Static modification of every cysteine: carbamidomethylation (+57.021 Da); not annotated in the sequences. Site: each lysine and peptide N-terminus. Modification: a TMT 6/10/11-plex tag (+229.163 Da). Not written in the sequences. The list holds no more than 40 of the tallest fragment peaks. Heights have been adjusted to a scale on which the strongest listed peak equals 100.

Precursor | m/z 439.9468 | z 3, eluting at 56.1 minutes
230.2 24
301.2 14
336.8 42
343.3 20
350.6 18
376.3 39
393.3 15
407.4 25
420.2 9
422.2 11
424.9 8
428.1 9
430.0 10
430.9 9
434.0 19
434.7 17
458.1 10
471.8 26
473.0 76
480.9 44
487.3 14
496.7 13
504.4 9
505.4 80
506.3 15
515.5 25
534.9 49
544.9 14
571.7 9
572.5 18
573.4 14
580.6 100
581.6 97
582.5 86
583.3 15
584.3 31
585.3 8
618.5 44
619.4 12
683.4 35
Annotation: 376.3: y1, 505.4: y2, 618.5: y3, 301.2: b3++, 407.4: b5++, 471.8: b6++, 487.3: y2-H2O, 506.3: y2 M+1, 619.4: y3 M+1
Peptide call: RSQVIEK [very strong, 99%]
Mods: only the fixed ones
Theoretical neutral mass: 1316.8182 Da
Mass error: +0.3 ppm
Matched intensity: 24%
Bond coverage: 4 of 6
Protein match: Myosin phosphatase Rho-interacting protein (MPRIP, Q6WCQ1)
Taxon: Homo sapiens

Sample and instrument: Sample: Homo sapiens. The proteins were cleaved with trypsin. Run on Orbitrap Fusion, fragmented with CID. Fragment m/z values are accurate only to about 0.5.